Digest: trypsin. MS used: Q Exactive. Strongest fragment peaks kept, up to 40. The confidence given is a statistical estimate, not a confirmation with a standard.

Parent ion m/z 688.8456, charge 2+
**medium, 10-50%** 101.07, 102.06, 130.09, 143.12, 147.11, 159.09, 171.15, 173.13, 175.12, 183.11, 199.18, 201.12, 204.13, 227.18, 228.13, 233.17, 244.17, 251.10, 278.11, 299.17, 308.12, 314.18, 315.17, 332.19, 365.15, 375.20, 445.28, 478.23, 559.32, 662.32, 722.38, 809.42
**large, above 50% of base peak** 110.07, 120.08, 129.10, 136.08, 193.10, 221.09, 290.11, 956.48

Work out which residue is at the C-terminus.
K, lysine.

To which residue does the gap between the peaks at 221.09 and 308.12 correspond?
Difference 87.03, in line with serine (S) (residue mass 87.03).

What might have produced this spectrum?
GYSLFSYNLQGK
Certainty: 99%

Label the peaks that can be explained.
193.10 (a2), 136.08 (imm Y), 120.08 (imm F), 129.10 (y1-H2O), 290.11 (b3-H2O), 221.09 (b2), 956.48 (y8), 308.12 (b3), 173.13 (internal-SL-CO), 809.42 (y7), 204.13 (y2), 332.19 (y3), 315.17 (y3-NH3), 201.12 (internal-SL), 101.07 (imm Q), 147.11 (y1), 722.38 (y6), 445.28 (y4), 559.32 (y5), 365.15 (internal-SYN), 228.13 (internal-NL), 130.09 (y1-NH3), 314.18 (y3-H2O), 299.17 (internal-LQG), 478.23 (internal-SYNL), 278.11 (internal-YN), 251.10 (internal-YS), 183.11 (internal-SL-H2O)